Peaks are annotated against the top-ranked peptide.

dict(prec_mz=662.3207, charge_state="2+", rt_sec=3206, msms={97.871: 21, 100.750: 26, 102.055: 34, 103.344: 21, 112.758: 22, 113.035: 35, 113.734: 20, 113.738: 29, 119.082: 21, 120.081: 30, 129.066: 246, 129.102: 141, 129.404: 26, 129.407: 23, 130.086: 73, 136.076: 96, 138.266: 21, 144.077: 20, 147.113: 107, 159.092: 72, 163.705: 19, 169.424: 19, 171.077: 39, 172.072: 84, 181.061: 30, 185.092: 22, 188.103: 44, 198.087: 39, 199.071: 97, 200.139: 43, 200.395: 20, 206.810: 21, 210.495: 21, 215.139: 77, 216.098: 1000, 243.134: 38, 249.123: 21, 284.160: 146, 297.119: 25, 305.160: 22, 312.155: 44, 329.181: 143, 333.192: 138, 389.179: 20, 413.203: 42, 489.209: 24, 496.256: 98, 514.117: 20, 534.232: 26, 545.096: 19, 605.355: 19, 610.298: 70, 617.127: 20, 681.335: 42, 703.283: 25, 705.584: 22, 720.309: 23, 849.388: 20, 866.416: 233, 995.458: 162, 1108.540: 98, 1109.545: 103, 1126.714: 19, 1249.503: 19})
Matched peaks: imm E 102.055; y1-H2O 129.102; y1-NH3 130.086; imm Y 136.076; y1 147.113; imm W 159.092; a2 188.103; b2-H2O 198.087; b2-NH3 199.071; internal-LE-CO 215.139; b2 216.098; internal-LE 243.134; b3-NH3 312.155; b3 329.181; y2 333.192; y3 496.256; y4 610.298; y5 681.335; y7-NH3 849.388; y7 866.416; y8 995.458; y9 1108.540; y9 M+1 1109.545
ID: TNLEGQANYWK (prob. 99%)
PTMs: none | Calculated monoisotopic mass: 1322.6255 Da | Mass error: +1.0 ppm | Intensity explained: 68% | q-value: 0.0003 | Neutral mass: 1322.627 Da | Order not shown by the fragments: T1-N2, G5-Q6

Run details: The proteins were cleaved with trypsin. Measurements were performed with Q Exactive as the instrument.